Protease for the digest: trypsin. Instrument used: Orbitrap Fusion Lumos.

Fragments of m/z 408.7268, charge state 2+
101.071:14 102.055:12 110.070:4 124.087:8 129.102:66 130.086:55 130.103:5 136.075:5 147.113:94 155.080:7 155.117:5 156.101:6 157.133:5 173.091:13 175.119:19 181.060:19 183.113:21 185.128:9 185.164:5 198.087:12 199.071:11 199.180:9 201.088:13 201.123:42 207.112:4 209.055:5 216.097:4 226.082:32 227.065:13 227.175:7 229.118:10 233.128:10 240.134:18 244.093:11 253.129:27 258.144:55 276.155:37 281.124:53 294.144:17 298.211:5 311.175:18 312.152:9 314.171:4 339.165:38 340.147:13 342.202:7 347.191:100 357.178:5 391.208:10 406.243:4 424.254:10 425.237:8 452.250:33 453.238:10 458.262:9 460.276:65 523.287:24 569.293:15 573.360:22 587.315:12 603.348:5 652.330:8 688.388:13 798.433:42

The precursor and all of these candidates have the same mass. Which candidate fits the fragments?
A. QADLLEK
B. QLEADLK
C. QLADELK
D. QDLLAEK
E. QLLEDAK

D, i.e. QDLLAEK. Matched b and y ions stand at 3 for A, 2 for B, 2 for C, 8 for D and 2 for E.

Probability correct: 0.90
Other possibilities: ENLLAEK: 0.10
What each peak is, taking the likeliest candidate:
| m/z | ion |
|---|---|
| 101.071 | a1 |
| 102.055 | imm(E) |
| 129.102 | y1-H2O |
| 130.086 | y1-NH3 |
| 147.113 | y1 |
| 157.133 | internal LA-CO |
| 173.091 | internal AE-CO |
| 185.128 | internal LA |
| 199.180 | internal LL-CO |
| 201.088 | internal AE |
| 201.123 | internal DL-CO |
| 216.097 | a2 |
| 226.082 | b2-H2O |
| 227.065 | b2-NH3 |
| 227.175 | internal LL |
| 229.118 | internal DL |
| 244.093 | b2 |
| 258.144 | y2-H2O |
| 276.155 | y2 |
| 298.211 | internal LLA |
| 314.171 | internal LAE |
| 339.165 | b3-H2O |
| 340.147 | b3-NH3 |
| 342.202 | internal DLL |
| 347.191 | y3 |
| 357.178 | b3 |
| 452.250 | b4-H2O |
| 453.238 | b4-NH3 |
| 460.276 | y4 |
| 523.287 | b5-H2O |
| 573.360 | y5 |
| 652.330 | b6-H2O |
| 688.388 | y6 |